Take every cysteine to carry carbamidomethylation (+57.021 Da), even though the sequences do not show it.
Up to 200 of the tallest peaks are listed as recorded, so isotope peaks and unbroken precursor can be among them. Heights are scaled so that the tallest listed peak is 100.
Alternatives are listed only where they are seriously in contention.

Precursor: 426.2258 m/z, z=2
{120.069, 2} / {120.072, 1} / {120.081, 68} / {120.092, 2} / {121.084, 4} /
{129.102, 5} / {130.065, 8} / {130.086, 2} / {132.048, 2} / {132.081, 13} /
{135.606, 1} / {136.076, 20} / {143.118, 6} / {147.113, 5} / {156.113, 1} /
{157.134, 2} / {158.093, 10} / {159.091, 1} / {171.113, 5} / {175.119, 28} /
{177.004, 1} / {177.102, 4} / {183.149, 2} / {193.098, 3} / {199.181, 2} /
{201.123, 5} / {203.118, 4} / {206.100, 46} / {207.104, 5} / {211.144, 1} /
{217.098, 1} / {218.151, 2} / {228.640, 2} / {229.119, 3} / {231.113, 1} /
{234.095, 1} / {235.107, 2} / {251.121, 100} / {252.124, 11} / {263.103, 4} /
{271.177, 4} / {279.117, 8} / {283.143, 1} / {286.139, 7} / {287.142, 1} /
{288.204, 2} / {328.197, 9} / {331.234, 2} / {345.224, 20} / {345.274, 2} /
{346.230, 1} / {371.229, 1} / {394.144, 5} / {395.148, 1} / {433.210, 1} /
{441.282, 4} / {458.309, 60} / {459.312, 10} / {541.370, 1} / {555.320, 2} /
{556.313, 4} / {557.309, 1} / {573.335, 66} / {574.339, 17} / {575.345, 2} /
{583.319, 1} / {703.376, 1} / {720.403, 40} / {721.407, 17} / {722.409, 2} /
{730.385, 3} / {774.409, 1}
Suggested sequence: MFDLGIR
Reliability: very strong, 99%
Mods: none
Molecular formula: C38H62N10O10S
Calculated monoisotopic mass: 850.4371 Da
Mass error: -0.1 ppm
Intensity explained: 77%
Cleavages seen: 6 of 6
Neutral mass: 850.437 Da
Order not fixed by the main ion series: none
Ions assigned: 120.081 F immonium, 121.084 F immonium isotope, 143.118 internal-LG-CO, 158.093 y_1-NH3, 171.113 internal-LG, 175.119 y_1, 201.123 internal-DL-CO, 229.119 internal-DL, 235.107 internal-FD-CO, 251.121 a_2, 252.124 a_2 isotope, 263.103 internal-FD, 271.177 y_2-NH3, 279.117 b_2, 286.139 internal-DLG, 287.142 internal-DLG isotope, 288.204 y_2, 328.197 y_3-NH3, 345.224 y_3, 346.230 y_3 isotope, 394.144 b_3, 395.148 b_3 isotope, 433.210 internal-FDLG, 441.282 y_4-NH3, 458.309 y_4, 459.312 y_4 isotope, 555.320 y_5-H2O, 556.313 y_5-NH3, 573.335 y_5, 574.339 y_5 isotope, 575.345 y_5 2nd isotope, 703.376 y_6-NH3, 720.403 y_6, 721.407 y_6 isotope, 722.409 y_6 2nd isotope

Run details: The proteins were cleaved with trypsin. Spectra from Q Exactive HF, fragmentation method HCD.